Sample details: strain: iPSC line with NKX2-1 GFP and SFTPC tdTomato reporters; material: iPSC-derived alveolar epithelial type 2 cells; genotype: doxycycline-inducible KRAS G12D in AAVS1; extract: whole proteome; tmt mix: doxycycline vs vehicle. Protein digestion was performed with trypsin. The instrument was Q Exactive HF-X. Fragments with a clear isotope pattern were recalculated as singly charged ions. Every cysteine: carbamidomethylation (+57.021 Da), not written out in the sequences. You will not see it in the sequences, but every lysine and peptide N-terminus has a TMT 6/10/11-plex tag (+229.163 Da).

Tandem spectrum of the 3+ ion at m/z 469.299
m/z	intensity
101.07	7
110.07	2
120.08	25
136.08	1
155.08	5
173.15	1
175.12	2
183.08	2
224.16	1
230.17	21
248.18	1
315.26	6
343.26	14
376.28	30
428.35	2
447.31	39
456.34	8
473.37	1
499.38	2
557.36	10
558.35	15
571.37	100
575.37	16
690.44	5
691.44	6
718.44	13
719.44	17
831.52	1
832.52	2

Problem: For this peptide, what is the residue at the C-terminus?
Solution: The residue is lysine (K).

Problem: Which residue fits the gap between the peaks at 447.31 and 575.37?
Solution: Subtraction gives 128.06, which matches the residue mass of glutamine (Q) (128.06).

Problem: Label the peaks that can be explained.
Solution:
- 101.07: immonium Q
- 120.08: immonium F
- 224.16: y2++
- 230.17: tag ion
- 315.26: a1+
- 343.26: b1+
- 376.28: y1+
- 428.35: a2+
- 447.31: y2+
- 456.34: b2+
- 557.36: y3-H2O+
- 558.35: y3-NH3+
- 571.37: b3+
- 575.37: y3+
- 690.44: a4+
- 718.44: b4+
- 831.52: b5+

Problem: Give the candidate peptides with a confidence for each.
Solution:
* LIDFLQAK	confident